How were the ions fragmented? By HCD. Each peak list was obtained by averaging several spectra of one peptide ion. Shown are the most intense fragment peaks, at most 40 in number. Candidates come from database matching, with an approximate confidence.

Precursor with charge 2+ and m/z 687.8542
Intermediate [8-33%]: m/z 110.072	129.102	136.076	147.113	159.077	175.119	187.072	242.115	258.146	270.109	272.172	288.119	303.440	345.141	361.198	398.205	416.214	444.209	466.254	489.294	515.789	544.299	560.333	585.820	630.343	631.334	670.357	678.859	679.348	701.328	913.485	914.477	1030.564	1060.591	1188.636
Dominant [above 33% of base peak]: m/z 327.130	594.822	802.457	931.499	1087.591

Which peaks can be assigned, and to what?
175.12: y1 +R, 361.20: y2 +W, 489.29: y3 +K, 560.33: y4 +A, 802.46: y6 +LE, 931.50: y7 +E, 466.25: y7++, 1030.56: y8 +V, 515.79: y8++, 1087.59: y9 +G, 544.30: y9++, 1188.64: y10 +T, 594.82: y10++, 630.34: y11++ +A, 187.07: b2 +DA, 288.12: b3 +T, 345.14: b4 +G, 444.21: b5 +V, 913.49: y7-H2O, 914.48: y7-NH3, 585.82: y10-H2O++, 270.11: b3-H2O, 327.13: b4-H2O, 159.08: a2, 416.21: a5, 679.35: parent-NH3++, 258.15: internal TGV

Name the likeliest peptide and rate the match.
DATGVELEAKWR, 99%

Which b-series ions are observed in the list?
b2, b3, b4 and b5.

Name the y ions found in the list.
y1, y2, y3, y4, y6, y7, y8, y9, y10 and y11.

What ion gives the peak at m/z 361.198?
Identity of m/z 361.198: y2 - the last 2 residues (WR), charge 1+.